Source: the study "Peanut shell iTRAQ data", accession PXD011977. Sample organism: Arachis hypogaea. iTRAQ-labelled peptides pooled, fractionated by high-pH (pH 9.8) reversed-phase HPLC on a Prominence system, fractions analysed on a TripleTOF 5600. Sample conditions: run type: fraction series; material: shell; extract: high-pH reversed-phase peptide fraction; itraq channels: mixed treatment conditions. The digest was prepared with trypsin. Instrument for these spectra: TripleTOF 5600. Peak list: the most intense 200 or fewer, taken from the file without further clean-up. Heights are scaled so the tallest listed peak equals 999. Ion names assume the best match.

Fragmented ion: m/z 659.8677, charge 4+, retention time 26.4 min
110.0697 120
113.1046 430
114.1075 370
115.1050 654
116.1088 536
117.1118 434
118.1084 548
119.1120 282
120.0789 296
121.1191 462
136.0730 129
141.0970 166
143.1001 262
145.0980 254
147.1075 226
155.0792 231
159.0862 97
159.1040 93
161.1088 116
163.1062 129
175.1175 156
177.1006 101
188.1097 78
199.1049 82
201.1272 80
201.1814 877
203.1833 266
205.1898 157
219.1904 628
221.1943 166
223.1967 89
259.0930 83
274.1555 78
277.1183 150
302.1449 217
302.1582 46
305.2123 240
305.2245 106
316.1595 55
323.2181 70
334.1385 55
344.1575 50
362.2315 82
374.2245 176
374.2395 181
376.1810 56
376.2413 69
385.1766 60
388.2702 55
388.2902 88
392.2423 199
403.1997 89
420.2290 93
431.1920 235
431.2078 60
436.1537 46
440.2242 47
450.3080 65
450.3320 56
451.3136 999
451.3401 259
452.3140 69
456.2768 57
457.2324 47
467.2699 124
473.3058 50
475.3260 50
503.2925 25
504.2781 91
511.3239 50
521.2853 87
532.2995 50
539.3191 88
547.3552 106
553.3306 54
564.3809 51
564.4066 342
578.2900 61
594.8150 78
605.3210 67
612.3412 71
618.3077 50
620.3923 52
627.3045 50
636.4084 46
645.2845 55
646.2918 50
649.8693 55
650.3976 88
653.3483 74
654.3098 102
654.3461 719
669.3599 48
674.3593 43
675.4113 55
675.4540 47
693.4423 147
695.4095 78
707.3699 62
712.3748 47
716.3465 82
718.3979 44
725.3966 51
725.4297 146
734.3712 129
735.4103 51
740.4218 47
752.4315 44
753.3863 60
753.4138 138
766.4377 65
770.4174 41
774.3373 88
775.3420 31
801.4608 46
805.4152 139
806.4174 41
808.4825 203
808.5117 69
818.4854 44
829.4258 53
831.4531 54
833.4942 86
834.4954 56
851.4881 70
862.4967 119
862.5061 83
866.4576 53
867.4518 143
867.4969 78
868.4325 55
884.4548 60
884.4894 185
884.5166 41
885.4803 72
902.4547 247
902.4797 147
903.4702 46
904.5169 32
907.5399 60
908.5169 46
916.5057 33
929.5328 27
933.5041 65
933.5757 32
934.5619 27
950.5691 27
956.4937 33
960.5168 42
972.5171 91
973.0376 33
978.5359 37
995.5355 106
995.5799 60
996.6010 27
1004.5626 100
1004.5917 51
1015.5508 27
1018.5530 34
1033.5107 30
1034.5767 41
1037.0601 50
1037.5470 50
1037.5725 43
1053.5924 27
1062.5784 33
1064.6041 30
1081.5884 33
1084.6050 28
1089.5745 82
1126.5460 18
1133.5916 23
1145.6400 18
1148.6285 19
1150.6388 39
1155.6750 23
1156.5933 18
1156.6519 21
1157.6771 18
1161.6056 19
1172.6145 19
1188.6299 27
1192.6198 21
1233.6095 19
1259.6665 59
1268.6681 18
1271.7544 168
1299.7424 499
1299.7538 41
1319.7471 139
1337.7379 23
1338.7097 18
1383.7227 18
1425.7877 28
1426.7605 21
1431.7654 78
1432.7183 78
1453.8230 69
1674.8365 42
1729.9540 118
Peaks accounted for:
y1 +K[+304.2054] 451.31
y2 +I 564.41
y3 +E 693.44
y4 +D 808.48
y5 +V 907.54
y9 1337.74
y9++ 669.36
b1 +[+304.2054]-S 392.24
b2 +F 539.32
b3 +D 654.35
b4 +V 753.41
b5 +N 867.45
b6 +K[+304.2054] 1299.74
b8 +PG 1453.82
b10 +FE 1729.95
b12++ +VD 972.52
b13++ +E 1037.06
y6-H2O 1018.55
b4-H2O 735.41
b8-H2O++ 718.40
a2 511.32
a6 1271.75
int(GFE) 334.14
int(PGFE) 431.19
int(VDEI) 457.23
int(PGFEVD) 645.28
intact tag 305.21
reporter ion 113.10
reporter ion 114.11
reporter ion 115.11
reporter ion 116.11
reporter ion 117.11
reporter ion 118.11
reporter ion 119.11
reporter ion 121.12
y1 isotope 452.31
First choice: [+304.2054]-SFDVNK[+304.2054]PGFEVDEIK[+304.2054]
Reliability: very strong, 99%
Other candidates: nothing close
Elemental formula: C99[13C]21H190N27[15N]3O35 | Monoisotopic mass: 2635.4625 Da | Precursor mass error: -7.9 ppm | Intensity explained: 39% | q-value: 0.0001 | Organism: Arachis hypogaea